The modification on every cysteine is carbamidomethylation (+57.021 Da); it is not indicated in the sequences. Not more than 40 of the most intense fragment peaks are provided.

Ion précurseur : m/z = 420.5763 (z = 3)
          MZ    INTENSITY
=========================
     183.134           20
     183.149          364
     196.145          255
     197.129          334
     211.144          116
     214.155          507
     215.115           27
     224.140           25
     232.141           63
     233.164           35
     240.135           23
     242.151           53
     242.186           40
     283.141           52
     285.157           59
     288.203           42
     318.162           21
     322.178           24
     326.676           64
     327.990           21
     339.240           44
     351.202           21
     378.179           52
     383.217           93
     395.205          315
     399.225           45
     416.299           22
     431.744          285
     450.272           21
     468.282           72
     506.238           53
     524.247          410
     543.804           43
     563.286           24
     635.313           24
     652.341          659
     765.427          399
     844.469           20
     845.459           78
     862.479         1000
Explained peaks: 288.203: y2 +LR; 862.479: y7; 431.744: y7²⁺; 285.157: b3 +VQG; 844.469: y7-H2O; 845.459: y7-NH3
Sequence: VQGLVISQM(+15.99)LR
Confidence in the match: 0.70

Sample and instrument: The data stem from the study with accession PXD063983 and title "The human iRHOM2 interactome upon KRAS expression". Organism of origin: Homo sapiens. Digestion protease: trypsin. Acquired on Q Exactive with HCD.